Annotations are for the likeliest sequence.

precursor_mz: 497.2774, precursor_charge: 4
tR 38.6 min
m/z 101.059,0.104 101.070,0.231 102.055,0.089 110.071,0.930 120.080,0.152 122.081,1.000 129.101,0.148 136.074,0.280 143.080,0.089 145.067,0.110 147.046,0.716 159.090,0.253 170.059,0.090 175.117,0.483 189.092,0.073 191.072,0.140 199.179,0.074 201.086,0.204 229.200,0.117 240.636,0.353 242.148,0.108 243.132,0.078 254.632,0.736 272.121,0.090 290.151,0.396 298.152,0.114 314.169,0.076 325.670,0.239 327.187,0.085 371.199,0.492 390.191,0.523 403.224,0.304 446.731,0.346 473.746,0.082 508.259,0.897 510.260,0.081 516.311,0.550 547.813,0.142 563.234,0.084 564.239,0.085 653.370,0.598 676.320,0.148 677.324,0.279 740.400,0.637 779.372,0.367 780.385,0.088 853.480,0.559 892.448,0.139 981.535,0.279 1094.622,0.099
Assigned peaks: 175.117 y1 +R, 403.224 y3 +LD, 516.311 y4 +L, 653.370 y5 +H, 327.187 y5++, 740.400 y6 +S, 853.480 y7 +L, 981.535 y8 +Q, 1094.622 y9 +L, 547.813 y9++, 371.199 b3 +RVD, 508.259 b4 +H, 254.632 b4++, 290.151 b5++ +A, 325.670 b6++ +A, 779.372 b7 +E, 390.191 b7++, 892.448 b8 +I, 446.731 b8++, 298.152 b8+++, 120.080 b2-NH3++, 143.080 internal AA, 201.086 internal AE, 242.148 internal LQ, 243.132 internal EI, 272.121 internal AAE, 314.169 internal AEI, 101.070 Imm-Q, 102.055 Imm-E, 110.071 Imm-H
Best candidate: RVDHAAEILQLSHLLDR (very high)
Modified residues: none | Calculated monoisotopic mass: 1985.0807 Da | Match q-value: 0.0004 | Protein match: Maltose/maltodextrin import ATP-binding protein MalK (malK, Q9KL04) | Organism: Vibrio cholerae

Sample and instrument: The origin of the sample is Vibrio cholerae O1 biovar El Tor str. N16961. Sample details: material: cell lysate immunoprecipitate; genotype: wild type with empty vector control; treatment: anti-FLAG pull-down; medium: LB; time: mid-log phase. Peptides were generated by digestion with trypsin. Spectra were acquired by HCD fragmentation; the instrument was Q Exactive Plus.